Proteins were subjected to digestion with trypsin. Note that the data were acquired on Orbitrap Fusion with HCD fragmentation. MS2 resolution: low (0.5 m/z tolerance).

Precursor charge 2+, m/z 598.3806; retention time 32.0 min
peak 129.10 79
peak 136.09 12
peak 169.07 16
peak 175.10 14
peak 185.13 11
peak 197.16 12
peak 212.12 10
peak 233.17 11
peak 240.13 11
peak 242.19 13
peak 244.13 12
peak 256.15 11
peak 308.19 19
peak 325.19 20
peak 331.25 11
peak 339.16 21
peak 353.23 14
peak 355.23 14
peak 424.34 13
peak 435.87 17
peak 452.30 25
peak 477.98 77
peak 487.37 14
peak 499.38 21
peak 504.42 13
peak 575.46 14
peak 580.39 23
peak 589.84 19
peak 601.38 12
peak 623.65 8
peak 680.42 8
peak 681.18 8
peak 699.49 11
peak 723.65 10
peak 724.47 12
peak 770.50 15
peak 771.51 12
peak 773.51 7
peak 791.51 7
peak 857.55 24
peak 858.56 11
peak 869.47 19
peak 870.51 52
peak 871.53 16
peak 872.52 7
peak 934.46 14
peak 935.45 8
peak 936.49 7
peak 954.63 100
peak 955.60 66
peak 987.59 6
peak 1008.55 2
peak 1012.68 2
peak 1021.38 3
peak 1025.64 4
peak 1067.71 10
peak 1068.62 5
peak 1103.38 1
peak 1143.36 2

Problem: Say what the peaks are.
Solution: y1 +R = 175.10 | y4 +ALQ = 487.37 | y6 +VI = 699.49 | y7 +A = 770.50 | y8 +S = 857.55 | y9 +P = 954.63 | y9^2 = 477.98 | y10 +L = 1067.71 | b2 +KL = 242.19 | b3 +P = 339.16 | b7^2 = 355.23 | y8 13C = 858.56 | y9 13C = 955.60 | y10 13C = 1068.62

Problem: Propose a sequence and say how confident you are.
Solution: KLPSAVIALQR
Estimated confidence: secure

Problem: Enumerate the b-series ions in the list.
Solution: b2, b3 and b7.